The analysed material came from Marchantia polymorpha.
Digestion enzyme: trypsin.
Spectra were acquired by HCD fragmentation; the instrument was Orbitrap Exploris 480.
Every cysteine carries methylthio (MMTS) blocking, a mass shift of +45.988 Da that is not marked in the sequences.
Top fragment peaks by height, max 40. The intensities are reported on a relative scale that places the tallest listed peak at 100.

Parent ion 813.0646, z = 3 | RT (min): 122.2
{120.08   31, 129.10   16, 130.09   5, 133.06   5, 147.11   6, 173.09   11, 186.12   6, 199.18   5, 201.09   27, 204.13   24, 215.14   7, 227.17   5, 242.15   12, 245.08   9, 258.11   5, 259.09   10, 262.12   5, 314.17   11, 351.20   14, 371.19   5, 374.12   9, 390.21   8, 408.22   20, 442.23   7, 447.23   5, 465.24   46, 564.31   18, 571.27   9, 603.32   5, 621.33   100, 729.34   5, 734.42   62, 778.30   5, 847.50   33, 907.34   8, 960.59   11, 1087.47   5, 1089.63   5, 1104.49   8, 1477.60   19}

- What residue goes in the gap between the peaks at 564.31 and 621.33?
  Between the peaks lies a gap of 57.02, matching glycine (G), for which the residue mass is 57.02.

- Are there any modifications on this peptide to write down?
  No, none.

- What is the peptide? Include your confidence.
  AELQEGTNNFDEELLLGVGGFGK [0.99]

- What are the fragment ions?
  621.33 y7; 734.42 y8; 465.24 y5; 847.50 y9; 120.08 F immonium; 201.09 b2; 204.13 y2; 408.22 y4; 1477.60 b13; 564.31 y6; 129.10 y1-H2O; 351.20 y3; 242.15 internal LQ; 173.09 a2; 960.59 y10; 314.17 b3; 259.09 internal EE; 571.27 b5; 245.08 internal DE; 374.12 internal DEE; 390.21 y4-H2O; 1104.49 b10; 442.23 b4; 147.11 y1; 186.12 y2-H2O; 371.19 internal ELQ; 199.18 internal LL-CO; 729.34 b7; 1087.47 b10-NH3; 1089.63 y11; 258.11 internal QE; 130.09 y1-NH3; 227.17 internal LL; 262.12 internal NF

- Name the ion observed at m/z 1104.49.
  Identity of m/z 1104.49: b10 - the first 10 residues (AELQEGTNNF), charge 1+.

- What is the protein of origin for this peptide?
  Protein kinase domain-containing protein (AXG93_406s1640, A0A176VEG7), residues 545 to 567; it is shared, with other genes numbering 1.

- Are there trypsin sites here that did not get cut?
  Count: 0.